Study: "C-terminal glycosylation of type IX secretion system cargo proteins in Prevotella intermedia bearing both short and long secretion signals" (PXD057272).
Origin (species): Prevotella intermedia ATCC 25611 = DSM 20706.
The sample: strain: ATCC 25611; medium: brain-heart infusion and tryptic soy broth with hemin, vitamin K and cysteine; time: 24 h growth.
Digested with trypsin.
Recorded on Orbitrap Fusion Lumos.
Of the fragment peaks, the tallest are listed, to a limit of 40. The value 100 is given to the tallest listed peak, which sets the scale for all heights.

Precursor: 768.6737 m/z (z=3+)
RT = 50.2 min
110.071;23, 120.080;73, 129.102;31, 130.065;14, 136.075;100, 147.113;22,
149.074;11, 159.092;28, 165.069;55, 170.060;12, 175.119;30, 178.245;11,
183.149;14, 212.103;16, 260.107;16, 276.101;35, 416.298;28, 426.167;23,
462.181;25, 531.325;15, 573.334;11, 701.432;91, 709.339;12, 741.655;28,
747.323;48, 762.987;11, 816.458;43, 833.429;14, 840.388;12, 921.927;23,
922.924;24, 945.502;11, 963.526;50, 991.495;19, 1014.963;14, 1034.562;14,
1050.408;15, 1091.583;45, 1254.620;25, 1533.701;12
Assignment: M(+15.99)QWYFDYM(+31.99)GAFDGLDRLK
Est. probability: 90%
Mods: oxidation on M1 and dioxidation on M8; Observed mass: 2302.999 Da; Residues the ladder does not order: M1-Q2, F5-D6, G13-L14, R16-L17
Identified fragments: F immonium = 120.080; y1-H2O = 129.102; Y immonium = 136.075; y1 = 147.113; W immonium = 159.092; b2-CH4SO = 212.103; b2 = 276.101; y3 = 416.298; internal YFD = 426.167; b3 = 462.181; y4 = 531.325; y6 = 701.432; y12²⁺ = 709.339; y7 = 816.458; y14²⁺ = 840.388; y15²⁺ = 921.927; y8 = 963.526; y16²⁺ = 1014.963; y9 = 1034.562; b7 = 1050.408; y10 = 1091.583; y11 = 1254.620